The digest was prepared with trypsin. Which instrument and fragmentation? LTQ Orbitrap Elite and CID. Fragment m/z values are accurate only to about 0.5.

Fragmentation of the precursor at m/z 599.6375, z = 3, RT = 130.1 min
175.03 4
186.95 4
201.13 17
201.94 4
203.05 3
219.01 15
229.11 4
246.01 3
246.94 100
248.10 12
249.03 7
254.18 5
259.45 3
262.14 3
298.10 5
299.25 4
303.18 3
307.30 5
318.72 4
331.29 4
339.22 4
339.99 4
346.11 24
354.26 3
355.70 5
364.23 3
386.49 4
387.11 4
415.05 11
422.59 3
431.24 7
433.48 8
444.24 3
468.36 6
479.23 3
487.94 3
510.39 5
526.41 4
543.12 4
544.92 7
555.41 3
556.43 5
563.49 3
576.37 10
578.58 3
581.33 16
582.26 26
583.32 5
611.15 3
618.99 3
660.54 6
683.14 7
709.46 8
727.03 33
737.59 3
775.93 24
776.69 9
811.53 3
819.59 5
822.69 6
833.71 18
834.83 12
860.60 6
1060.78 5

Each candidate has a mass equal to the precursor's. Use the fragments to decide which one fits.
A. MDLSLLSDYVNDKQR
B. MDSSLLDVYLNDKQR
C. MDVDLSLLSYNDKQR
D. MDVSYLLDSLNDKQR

D, which is MDVSYLLDSLNDKQR. Matches among the b and y ions: 9 for A, 10 for B, 9 for C and 17 for D.

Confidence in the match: 99%
Fragment assignments: 219.01 a2; 246.94 b2; 303.18 y2; 346.11 b3; 433.48 b4; 544.92 y9(2+); 660.54 y5; 683.14 y11(2+); 709.46 b6; 775.93 y13(2+); 822.69 b7; 833.71 y14(2+); 860.60 y7